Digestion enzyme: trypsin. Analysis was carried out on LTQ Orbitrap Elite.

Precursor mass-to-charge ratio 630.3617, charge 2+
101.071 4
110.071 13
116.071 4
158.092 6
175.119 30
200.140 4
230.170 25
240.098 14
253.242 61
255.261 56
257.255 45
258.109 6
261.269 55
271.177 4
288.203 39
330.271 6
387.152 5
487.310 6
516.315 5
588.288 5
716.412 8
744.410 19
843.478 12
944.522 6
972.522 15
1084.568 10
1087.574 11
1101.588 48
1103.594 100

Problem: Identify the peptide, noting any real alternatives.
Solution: [Acetyl]-SQEK[TMT6plex]VEIR
Est. probability: 99%

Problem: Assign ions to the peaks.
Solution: y1 175.119 | y2 288.203 | y4 516.315 | b2 258.109 | b3 387.152 | b4 744.410 | b5 843.478 | b6 972.522 | y1-NH3 158.092 | y2-NH3 271.177 | b2-H2O 240.098 | a4 716.412 | a6 944.522 | immonium Q 101.071 | whole tag 230.170

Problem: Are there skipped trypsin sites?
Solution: The count is 1, after K4.

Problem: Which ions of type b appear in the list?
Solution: b2, b3, b4, b5 and b6.

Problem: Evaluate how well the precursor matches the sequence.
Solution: Calculated m/z 630.3615 implies an error of +0.4 ppm.

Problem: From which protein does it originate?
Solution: Uncharacterized protein (MGAL_10B077567, A0A8B6HIW0), residues 2 to 9.